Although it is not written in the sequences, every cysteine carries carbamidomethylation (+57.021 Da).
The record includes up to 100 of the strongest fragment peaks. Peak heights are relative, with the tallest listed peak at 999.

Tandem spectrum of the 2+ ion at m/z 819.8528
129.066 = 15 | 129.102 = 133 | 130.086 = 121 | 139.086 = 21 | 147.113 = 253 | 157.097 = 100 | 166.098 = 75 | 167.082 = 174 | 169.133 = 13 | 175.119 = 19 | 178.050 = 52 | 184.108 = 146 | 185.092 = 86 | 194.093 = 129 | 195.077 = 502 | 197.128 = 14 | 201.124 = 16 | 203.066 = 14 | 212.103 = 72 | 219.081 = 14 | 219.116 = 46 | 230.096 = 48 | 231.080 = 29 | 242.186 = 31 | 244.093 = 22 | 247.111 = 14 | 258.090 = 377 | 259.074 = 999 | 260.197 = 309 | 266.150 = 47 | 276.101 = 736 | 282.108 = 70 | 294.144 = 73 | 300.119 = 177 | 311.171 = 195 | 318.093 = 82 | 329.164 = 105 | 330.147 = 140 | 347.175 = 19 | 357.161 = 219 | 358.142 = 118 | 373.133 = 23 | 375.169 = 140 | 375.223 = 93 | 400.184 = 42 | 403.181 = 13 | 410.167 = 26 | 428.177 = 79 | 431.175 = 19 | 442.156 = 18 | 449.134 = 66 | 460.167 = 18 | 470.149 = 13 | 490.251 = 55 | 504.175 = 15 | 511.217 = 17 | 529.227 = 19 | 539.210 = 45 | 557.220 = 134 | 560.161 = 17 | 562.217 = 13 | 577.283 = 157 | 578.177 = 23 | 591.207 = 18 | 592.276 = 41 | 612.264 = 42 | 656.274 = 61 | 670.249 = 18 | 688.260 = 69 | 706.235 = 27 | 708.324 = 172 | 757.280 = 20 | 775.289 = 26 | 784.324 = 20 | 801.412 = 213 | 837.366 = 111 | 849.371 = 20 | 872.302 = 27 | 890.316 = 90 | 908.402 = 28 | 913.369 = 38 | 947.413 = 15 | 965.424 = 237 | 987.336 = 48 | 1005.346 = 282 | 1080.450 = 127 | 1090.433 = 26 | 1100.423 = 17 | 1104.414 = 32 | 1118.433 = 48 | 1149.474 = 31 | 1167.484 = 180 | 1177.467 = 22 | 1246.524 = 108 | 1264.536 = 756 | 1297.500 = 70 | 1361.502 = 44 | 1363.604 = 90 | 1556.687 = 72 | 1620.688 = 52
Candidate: QM[Oxidation]VPSDGAEMSDDIK
Probability: 0.99
Theoretical neutral mass: 1637.6913 Da
Mass error: -0.1 ppm
Share of listed intensity explained: 71%
Bond coverage: 13 of 14
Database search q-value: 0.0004
Ions assigned: y1 +K at 147.113, y2 +I at 260.197, y3 +D at 375.223, y4 +D at 490.251, y5 +S at 577.283, y6 +M at 708.324, y7 +E at 837.366, y8 +A at 908.402, y9 +G at 965.424, y10 +D at 1080.450, y11 +S at 1167.484, y12 +P at 1264.536, y13 +V at 1363.604, b2 +QM[Oxidation] at 276.101, b3 +V at 375.169, y1-H2O at 129.102, y1-NH3 at 130.086, y2-H2O at 242.186, y9-H2O at 947.413, y12-H2O at 1246.524, b2-CH4SO at 212.103, b2-H2O at 258.090, b2-NH3 at 259.074, b3-CH4SO at 311.171, b3-H2O at 357.161, b3-NH3 at 358.142, b6-H2O at 656.274, b8-H2O at 784.324, b9-H2O at 913.369, b13-H2O at 1361.502, a3 at 347.175, int(GA) at 129.066, int(PS-CO) at 157.097, int(PS-H2O) at 167.082, int(VP-CO) at 169.133, int(PS) at 185.092, int(VP) at 197.128, int(SD) at 203.066, int(MS) at 219.081, int(M[Oxidation]V-CO) at 219.116, int(DGA) at 244.093, int(M[Oxidation]V) at 247.111, int(PSD-H2O) at 282.108, int(PSD) at 300.119, int(SDD) at 318.093, int(DGAE) at 373.133, int(PSDGA) at 428.177, int(SDDI) at 431.175, int(MSDD) at 449.134, int(PSDGAE) at 557.220

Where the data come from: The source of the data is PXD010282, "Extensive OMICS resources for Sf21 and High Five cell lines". The study's record names Spodoptera frugiperda and Trichoplusia ni. Protein cleavage by trypsin. Processing: isotope clusters collapsed and converted to charge 1; other peaks left as measured.